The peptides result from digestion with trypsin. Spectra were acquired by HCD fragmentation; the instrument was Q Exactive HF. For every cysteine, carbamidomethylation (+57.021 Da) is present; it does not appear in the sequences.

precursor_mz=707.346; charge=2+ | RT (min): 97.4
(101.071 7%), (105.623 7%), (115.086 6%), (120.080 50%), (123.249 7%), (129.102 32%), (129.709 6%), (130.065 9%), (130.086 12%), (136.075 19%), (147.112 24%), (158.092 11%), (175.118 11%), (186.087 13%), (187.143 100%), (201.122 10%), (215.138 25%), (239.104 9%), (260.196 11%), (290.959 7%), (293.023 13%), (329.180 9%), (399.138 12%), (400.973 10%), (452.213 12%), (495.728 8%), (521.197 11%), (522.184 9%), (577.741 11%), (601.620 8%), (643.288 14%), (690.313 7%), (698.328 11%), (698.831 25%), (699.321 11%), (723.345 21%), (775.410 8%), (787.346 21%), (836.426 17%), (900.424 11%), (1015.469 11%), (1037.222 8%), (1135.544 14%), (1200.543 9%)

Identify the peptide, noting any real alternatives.
- TINANIGMFGTM[Oxidation]K (0.90)
- TINANIGM[Oxidation]FGTMK (0.10)

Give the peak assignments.
187.143 [a2], 120.080 [F immonium], 129.102 [y1-H2O], 698.831 [precursor-NH3++], 215.138 [b2], 147.112 [y1], 787.346 [y7], 723.345 [y7-CH4SO], 836.426 [y8-CH4SO], 1135.544 [y11-CH4SO], 186.087 [internal NA], 130.086 [y1-NH3], 452.213 [y4], 900.424 [y8], 158.092 [internal NA-CO], 698.328 [precursor-H2O++], 329.180 [b3]